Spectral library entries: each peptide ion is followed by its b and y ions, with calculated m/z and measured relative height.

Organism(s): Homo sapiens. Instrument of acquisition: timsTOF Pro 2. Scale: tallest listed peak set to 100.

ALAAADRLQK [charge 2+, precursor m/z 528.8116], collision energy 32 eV
256.166/37 b3
327.203/43 b4
544.357/45 y4
659.383/36 y5
669.368/18 b7
730.421/47 y6
782.452/51 b8
801.458/100 y7
872.495/70 y8
910.510/44 b9
985.579/28 y9

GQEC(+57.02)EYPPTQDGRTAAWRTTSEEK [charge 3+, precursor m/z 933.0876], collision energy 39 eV
492.230/60 y4
864.319/22 b7
1015.998/100 y18 2+
1097.530/87 y19 2+
1153.516/98 b20 2+
1162.051/52 y20 2+

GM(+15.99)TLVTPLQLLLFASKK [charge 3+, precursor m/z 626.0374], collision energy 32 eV
275.208/64 y2
306.112/35 b3
347.218/67 y6 2+
362.240/61 y3
433.277/44 y4
518.264/39 b5
524.332/54 y9 2+
580.345/33 y5
619.312/32 b6
629.400/100 y11 2+
679.924/64 y12 2+
693.429/64 y6
729.458/91 y13 2+
786.000/78 y14 2+
806.513/51 y7
836.524/55 y15 2+
919.598/54 y8
957.507/11 b9
1047.656/39 y9
1160.740/43 y10
1257.793/34 y11
1358.841/31 y12
1457.909/7 y13

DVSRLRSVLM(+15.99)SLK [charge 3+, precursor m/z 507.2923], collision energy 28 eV
407.730/67 b7 2+
457.264/96 b8 2+
494.264/42 y4
513.806/74 b9 2+
587.324/98 b10 2+
607.348/84 y5
609.871/67 y10 2+
630.840/19 b11 2+
653.387/90 y11 2+
687.382/100 b12 2+
793.449/100 y7